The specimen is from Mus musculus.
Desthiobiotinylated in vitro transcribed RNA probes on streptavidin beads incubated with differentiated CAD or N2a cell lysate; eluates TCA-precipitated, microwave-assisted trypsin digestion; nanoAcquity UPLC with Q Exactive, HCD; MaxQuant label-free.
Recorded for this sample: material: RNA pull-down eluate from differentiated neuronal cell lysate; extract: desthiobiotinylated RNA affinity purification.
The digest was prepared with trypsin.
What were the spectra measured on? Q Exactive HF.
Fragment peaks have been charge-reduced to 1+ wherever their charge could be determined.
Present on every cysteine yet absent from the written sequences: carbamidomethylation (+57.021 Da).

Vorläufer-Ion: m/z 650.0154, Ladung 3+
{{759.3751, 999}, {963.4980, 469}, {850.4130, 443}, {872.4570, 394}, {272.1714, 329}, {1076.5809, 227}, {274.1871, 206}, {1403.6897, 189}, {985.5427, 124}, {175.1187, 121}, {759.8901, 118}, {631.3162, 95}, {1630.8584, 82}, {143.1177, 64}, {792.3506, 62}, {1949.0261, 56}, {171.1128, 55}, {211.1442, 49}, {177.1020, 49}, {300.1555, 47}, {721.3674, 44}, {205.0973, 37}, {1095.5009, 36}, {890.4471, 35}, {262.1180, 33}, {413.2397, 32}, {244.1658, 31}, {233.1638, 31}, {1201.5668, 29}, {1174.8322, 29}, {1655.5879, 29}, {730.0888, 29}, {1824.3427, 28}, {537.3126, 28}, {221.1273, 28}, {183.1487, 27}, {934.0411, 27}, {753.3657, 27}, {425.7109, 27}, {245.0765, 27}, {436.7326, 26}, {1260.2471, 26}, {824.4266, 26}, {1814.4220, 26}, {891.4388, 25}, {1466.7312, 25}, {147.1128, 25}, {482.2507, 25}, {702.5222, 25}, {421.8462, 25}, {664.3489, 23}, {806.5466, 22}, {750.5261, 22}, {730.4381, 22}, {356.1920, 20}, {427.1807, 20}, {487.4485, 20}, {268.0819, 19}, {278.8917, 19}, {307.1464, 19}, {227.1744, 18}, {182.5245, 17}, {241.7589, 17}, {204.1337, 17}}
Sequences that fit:
#1 IPPPAMNEIILGANQDVR [0.99]
Formula: C85H142N24O26S; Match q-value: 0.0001; Organism: Mus musculus
Assigned peaks:
mz,ion
143.1177,LG-CO internal
171.1128,LG internal
175.1187,y1
183.1487,a2
211.1442,b2
227.1744,II internal
274.1871,y2
356.1920,LGAN internal
436.7326,y8 2+
631.3162,y5
721.3674,b7
759.3751,y7
850.4130,b8
872.4570,y8
963.4980,b9
985.5427,y9
1076.5809,b10